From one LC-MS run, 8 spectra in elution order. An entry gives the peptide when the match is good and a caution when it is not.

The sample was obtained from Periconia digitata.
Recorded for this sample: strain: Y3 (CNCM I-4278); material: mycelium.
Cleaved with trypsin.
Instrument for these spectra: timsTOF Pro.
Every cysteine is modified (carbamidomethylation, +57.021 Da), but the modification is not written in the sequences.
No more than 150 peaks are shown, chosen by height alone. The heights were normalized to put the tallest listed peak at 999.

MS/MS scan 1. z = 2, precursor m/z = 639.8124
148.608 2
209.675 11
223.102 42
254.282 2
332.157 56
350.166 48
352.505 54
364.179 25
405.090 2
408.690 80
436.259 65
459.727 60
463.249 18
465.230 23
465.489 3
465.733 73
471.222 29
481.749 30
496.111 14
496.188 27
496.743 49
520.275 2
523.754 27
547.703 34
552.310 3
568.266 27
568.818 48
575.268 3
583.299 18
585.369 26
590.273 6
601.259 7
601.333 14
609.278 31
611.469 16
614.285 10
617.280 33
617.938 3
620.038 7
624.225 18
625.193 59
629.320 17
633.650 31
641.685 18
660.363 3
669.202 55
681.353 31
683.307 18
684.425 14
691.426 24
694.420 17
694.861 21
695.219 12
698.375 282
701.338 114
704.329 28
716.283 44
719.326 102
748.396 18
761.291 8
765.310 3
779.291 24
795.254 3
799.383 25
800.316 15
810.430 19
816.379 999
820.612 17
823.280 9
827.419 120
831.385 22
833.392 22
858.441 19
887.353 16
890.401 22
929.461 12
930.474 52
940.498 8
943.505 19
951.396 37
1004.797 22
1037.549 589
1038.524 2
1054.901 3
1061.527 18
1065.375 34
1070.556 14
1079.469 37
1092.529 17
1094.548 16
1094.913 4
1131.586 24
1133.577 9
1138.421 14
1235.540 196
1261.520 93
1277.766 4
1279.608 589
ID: VSYLPSGAGGEGGK
Confidence: 55%
Close rivals: -
Fragment annotation: 575.27 -> y7, 719.33 -> y9, 816.38 -> y10, 408.69 -> y10(2+), 929.46 -> y11, 465.23 -> y11(2+), 1092.53 -> y12, 590.27 -> y13(2+), 350.17 -> b3, 463.25 -> b4, 614.29 -> y8-H2O, 332.16 -> b3-H2O, 629.32 -> b6-H2O

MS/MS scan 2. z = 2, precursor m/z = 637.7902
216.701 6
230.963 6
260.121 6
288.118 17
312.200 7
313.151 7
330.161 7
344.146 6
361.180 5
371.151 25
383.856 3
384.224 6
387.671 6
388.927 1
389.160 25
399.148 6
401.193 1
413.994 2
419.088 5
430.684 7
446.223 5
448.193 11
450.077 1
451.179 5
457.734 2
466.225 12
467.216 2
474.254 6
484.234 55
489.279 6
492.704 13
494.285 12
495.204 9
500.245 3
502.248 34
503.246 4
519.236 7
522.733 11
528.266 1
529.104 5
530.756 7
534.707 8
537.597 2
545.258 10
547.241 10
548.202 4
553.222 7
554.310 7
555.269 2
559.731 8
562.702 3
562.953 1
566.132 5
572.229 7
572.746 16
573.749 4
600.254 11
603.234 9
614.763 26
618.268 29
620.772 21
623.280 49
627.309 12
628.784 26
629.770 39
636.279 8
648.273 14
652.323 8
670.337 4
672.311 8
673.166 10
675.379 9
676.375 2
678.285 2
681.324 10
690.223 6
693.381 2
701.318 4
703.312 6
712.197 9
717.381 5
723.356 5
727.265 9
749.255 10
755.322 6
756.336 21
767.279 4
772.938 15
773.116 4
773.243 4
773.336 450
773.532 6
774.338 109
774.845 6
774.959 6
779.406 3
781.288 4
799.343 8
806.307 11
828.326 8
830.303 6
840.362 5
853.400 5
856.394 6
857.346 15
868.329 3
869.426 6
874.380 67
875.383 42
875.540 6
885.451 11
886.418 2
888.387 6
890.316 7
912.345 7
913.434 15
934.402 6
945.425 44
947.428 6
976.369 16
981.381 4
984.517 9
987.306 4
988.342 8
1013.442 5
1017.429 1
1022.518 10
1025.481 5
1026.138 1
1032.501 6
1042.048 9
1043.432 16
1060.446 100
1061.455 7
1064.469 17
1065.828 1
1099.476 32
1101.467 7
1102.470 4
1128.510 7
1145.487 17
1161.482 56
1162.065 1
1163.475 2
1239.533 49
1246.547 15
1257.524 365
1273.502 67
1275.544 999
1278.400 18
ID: ITDATPACFAAH
Confidence: 90%
Close rivals: -
Fragment annotation: 773.34 -> y7, 874.38 -> y8, 945.43 -> y9, 1060.45 -> y10, 1161.48 -> y11, 330.16 -> b3, 502.25 -> b5, 670.34 -> b7, 484.23 -> b5-H2O, 652.32 -> b7-H2O, 474.25 -> a5, 628.78 -> p-H2O(2+), 288.12 -> int TDA, 618.27 -> int PACFAA, 774.34 -> y7 M+1, 875.38 -> y8 M+1, 1061.46 -> y10 M+1

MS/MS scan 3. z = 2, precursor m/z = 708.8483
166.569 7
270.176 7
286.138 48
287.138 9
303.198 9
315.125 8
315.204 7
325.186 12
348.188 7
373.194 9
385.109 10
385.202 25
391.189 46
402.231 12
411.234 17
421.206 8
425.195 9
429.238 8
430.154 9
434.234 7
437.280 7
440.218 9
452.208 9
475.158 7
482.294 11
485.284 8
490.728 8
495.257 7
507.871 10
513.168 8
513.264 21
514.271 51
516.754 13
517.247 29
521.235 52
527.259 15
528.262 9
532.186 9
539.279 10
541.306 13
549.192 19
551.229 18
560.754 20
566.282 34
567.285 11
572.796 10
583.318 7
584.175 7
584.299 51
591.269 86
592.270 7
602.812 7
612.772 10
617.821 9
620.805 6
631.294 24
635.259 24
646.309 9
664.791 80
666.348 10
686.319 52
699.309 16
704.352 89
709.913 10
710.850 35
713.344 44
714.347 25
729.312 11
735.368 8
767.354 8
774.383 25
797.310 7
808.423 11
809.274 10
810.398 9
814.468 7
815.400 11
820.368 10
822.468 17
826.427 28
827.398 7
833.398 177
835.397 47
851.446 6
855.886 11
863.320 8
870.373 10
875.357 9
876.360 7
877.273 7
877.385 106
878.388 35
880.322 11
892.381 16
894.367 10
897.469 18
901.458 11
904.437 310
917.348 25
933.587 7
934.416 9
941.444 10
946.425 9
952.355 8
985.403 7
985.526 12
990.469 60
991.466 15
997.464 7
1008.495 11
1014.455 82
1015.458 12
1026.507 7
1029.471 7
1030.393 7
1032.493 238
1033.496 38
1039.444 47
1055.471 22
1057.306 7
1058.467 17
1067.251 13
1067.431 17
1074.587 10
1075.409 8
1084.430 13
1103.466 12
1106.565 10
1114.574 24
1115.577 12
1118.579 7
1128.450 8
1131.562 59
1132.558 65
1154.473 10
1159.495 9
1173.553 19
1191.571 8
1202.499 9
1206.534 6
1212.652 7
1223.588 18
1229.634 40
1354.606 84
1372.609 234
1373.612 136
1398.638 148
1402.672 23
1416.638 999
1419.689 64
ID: ADVVQAELAETDR
Confidence: 99%
Close rivals: -
Fragment annotation: 391.19 -> y3, 591.27 -> y5, 704.35 -> y6, 833.40 -> y7, 904.44 -> y8, 1032.49 -> y9, 516.75 -> y9(2+), 1131.56 -> y10, 566.28 -> y10(2+), 286.14 -> b3, 385.20 -> b4, 513.26 -> b5, 584.30 -> b6, 713.34 -> b7, 826.43 -> b8, 897.47 -> b9, 1026.51 -> b10, 495.26 -> b5-H2O, 808.42 -> b8-H2O, 1008.50 -> b10-H2O, 592.27 -> y5 M+1, 714.35 -> b7 M+1, 1033.50 -> y9 M+1, 1132.56 -> y10 M+1

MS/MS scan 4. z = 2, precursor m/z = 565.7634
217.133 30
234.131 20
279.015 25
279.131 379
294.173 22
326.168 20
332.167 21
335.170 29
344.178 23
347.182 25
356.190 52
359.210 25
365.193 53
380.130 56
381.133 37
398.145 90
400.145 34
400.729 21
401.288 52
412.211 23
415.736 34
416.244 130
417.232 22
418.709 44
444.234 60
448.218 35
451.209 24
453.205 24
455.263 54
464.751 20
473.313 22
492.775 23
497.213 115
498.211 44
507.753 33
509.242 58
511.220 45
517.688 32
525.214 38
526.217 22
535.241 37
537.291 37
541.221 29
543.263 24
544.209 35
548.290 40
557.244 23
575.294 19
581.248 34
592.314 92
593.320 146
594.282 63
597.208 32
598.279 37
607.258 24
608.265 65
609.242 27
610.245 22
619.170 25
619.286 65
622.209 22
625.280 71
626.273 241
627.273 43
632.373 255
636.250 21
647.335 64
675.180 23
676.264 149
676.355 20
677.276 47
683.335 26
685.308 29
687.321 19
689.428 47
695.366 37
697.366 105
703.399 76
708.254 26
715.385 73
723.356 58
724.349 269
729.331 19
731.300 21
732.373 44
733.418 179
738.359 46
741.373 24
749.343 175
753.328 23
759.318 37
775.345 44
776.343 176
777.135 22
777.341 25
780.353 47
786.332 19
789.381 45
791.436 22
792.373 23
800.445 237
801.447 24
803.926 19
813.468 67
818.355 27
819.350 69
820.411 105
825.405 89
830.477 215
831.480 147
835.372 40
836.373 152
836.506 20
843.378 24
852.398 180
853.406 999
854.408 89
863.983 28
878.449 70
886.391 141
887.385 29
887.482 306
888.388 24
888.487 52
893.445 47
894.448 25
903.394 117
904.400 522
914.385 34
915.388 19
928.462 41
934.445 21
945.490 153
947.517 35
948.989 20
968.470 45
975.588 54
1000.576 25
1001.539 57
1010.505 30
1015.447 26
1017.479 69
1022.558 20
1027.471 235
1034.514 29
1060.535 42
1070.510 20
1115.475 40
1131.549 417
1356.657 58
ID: NLQVHMEPY
Confidence: 85%
Close rivals: -
Fragment annotation: 279.13 -> y2, 676.26 -> y5, 775.35 -> y6, 903.39 -> y7, 356.19 -> b3, 455.26 -> b4, 592.31 -> b5, 723.36 -> b6, 852.40 -> b7, 575.29 -> b5-NH3, 835.37 -> b7-NH3, 557.24 -> p-NH3(2+)

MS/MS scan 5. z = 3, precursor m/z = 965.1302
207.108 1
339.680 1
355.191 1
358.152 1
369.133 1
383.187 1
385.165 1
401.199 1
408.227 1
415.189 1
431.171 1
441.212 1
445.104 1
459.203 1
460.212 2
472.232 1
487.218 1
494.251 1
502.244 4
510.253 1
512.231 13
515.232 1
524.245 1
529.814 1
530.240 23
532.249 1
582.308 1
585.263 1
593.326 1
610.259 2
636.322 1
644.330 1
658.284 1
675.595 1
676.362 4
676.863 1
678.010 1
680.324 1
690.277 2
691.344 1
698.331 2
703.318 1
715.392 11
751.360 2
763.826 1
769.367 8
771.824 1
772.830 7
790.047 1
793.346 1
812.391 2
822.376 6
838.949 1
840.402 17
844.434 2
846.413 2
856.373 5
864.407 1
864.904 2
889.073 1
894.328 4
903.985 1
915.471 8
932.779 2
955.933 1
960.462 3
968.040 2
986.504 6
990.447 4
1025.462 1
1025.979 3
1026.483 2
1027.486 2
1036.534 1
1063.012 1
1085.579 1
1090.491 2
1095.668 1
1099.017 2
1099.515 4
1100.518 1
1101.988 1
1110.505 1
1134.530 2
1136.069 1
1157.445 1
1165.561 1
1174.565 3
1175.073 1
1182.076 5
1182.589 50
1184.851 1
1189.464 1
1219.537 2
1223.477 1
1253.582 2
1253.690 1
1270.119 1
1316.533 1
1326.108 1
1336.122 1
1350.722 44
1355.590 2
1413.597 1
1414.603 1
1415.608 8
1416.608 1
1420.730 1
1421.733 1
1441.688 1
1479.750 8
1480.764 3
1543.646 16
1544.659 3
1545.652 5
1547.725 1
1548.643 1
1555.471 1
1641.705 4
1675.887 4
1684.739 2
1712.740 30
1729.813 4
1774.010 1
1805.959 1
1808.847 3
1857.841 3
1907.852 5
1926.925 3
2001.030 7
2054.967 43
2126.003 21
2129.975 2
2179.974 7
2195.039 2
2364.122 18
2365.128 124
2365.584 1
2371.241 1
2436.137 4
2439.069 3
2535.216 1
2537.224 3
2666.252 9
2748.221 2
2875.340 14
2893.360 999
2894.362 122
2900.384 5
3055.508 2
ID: VEETAPAAAPVEPVEPAPVAAEPATEAVK with an iron(III) ion in place of three protons (+52.911 Da); the site is not settled
Confidence: 40%
Close rivals: -
Fragment annotation: 715.39 -> y7, 844.43 -> y8, 915.47 -> y9, 986.50 -> y10, 1085.58 -> y11, 1253.69 -> y13, 1350.72 -> y14, 1479.75 -> y15, 1675.89 -> y17, 1857.84 -> y18, 1027.49 -> y20(2+), 1063.01 -> y21(2+), 2364.12 -> y24, 1182.59 -> y24(2+), 459.20 -> b4, 530.24 -> b5, 698.33 -> b7, 769.37 -> b8, 840.40 -> b9, 1036.53 -> b11, 1543.65 -> b15, 1907.85 -> b19, 512.23 -> b5-H2O, 680.32 -> b7-H2O, 751.36 -> b8-H2O, 2893.36 -> p, 1480.76 -> y15 M+1, 1544.66 -> b15 M+1, 1545.65 -> b15 M+2, 2894.36 -> p M+1

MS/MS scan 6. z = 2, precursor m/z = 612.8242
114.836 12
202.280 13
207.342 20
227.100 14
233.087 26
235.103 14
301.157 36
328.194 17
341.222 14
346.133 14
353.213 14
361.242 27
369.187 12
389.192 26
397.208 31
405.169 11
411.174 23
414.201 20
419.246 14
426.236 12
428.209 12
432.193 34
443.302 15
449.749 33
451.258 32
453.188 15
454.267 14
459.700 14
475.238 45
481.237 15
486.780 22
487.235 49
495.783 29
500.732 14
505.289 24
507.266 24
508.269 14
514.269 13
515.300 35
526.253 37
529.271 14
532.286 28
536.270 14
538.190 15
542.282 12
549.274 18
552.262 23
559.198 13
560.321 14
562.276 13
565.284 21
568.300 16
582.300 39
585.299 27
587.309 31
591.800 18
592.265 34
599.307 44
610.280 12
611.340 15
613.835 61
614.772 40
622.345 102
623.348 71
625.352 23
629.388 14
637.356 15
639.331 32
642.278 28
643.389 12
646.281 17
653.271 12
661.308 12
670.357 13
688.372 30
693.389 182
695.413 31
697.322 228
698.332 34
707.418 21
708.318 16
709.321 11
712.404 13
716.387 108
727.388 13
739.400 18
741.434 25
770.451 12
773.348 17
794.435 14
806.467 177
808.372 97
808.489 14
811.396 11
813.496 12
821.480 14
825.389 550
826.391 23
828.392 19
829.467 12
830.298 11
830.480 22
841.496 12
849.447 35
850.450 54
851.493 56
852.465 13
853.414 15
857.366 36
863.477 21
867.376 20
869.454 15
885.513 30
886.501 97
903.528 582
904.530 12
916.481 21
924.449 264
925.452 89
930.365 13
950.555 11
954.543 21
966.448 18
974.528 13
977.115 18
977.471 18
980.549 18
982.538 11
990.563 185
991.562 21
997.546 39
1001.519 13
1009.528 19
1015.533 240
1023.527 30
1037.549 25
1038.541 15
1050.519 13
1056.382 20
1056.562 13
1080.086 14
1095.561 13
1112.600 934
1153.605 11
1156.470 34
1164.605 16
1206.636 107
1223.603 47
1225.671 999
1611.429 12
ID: AYSPLAGGFLTK
Confidence: 99%
Close rivals: -
Fragment annotation: 361.24 -> y3, 622.35 -> y6, 693.39 -> y7, 806.47 -> y8, 903.53 -> y9, 990.56 -> y10, 495.78 -> y10(2+), 1153.61 -> y11, 235.10 -> b2, 532.29 -> b5, 885.51 -> y9-H2O, 886.50 -> y9-NH3, 486.78 -> y10-H2O(2+), 568.30 -> y11-H2O(2+), 514.27 -> b5-H2O, 585.30 -> b6-H2O, 623.35 -> y6 M+1, 904.53 -> y9 M+1, 991.56 -> y10 M+1

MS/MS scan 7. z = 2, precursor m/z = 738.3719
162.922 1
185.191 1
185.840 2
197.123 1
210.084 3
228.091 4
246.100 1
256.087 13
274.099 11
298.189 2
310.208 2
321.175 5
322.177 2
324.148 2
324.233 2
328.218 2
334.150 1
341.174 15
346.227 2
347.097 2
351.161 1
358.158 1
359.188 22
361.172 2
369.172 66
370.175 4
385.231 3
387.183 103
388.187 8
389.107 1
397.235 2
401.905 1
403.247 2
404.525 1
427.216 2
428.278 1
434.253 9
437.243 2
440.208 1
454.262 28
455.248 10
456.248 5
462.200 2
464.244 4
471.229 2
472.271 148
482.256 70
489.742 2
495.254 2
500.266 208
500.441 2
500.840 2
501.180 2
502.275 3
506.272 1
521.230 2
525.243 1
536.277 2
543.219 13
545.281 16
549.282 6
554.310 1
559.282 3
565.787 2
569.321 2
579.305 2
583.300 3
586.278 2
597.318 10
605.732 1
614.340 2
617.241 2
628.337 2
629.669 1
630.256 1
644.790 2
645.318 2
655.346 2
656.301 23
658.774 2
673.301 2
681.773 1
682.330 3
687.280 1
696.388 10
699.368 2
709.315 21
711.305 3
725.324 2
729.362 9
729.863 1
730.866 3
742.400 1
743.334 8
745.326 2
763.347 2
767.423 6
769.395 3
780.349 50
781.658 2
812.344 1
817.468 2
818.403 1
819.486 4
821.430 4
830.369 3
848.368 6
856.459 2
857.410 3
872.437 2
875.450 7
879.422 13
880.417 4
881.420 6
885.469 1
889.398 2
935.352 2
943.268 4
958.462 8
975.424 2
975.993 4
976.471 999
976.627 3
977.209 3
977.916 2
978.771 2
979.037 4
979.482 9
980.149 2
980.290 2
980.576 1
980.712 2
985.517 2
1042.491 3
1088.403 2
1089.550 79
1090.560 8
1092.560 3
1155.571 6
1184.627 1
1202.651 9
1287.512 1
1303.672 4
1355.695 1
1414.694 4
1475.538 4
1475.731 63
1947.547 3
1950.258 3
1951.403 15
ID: N(+0.98)GTLIPVACDISSK
Confidence: 90%
Close rivals: -
Fragment annotation: 321.18 -> y3, 434.25 -> y4, 549.28 -> y5, 709.32 -> y6, 780.35 -> y7, 879.42 -> y8, 440.21 -> y8(2+), 976.47 -> y9, 1089.55 -> y10, 545.28 -> y10(2+), 1202.65 -> y11, 1303.67 -> y12, 274.10 -> b3, 387.18 -> b4, 500.27 -> b5, 597.32 -> b6, 696.39 -> b7, 767.42 -> b8, 1042.49 -> b10, 1155.57 -> b11, 958.46 -> y9-H2O, 536.28 -> y10-H2O(2+), 1184.63 -> y11-H2O, 256.09 -> b3-H2O, 369.17 -> b4-H2O, 482.26 -> b5-H2O, 579.31 -> b6-H2O, 359.19 -> a4, 472.27 -> a5, 569.32 -> a6, 729.36 -> p-H2O(2+), 1475.73 -> p, 310.21 -> int IPV, 328.22 -> int TLI, 347.10 -> int ACD, 543.22 -> int PVACD, 656.30 -> int PVACDI, 322.18 -> y3 M+1, 370.18 -> b4-H2O M+1, 388.19 -> b4 M+1, 729.86 -> p-H2O(2+) M+1, 1090.56 -> y10 M+1

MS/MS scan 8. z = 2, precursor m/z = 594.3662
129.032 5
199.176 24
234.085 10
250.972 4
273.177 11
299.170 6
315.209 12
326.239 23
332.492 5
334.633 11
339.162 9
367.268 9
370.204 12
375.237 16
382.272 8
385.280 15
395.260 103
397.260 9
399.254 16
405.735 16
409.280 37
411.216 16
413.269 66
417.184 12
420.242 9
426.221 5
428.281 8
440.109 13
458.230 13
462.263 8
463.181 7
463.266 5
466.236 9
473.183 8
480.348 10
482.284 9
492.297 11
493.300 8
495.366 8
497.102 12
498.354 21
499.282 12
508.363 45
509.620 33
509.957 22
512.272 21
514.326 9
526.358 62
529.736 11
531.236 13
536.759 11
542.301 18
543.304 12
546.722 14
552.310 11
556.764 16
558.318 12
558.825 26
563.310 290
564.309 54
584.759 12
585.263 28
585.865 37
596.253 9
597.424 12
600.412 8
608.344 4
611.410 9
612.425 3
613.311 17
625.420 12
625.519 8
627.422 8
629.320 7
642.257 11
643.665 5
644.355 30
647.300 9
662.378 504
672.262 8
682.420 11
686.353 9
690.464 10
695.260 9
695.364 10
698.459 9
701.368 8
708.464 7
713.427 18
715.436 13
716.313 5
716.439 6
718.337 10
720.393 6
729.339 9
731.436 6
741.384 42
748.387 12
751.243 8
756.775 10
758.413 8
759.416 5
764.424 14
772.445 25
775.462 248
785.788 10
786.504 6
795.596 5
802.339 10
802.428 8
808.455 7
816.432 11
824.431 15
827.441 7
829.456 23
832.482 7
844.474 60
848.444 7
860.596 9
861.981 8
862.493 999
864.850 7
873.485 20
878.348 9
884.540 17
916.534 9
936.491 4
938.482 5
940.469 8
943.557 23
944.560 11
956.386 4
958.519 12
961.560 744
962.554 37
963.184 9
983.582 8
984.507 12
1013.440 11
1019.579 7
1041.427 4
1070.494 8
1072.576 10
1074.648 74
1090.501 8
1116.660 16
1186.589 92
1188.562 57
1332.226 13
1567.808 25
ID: LLVSLVTSSIR
Confidence: 99%
Close rivals: -
Fragment annotation: 375.24 -> y3, 462.26 -> y4, 563.31 -> y5, 662.38 -> y6, 775.46 -> y7, 862.49 -> y8, 961.56 -> y9, 1074.65 -> y10, 326.24 -> b3, 413.27 -> b4, 526.36 -> b5, 625.42 -> b6, 644.36 -> y6-H2O, 844.47 -> y8-H2O, 943.56 -> y9-H2O, 395.26 -> b4-H2O, 708.46 -> b7-H2O, 199.18 -> a2, 385.28 -> a4, 585.87 -> p-NH3(2+), 399.25 -> int VSLV, 463.27 -> y4 M+1, 564.31 -> y5 M+1, 944.56 -> y9-H2O M+1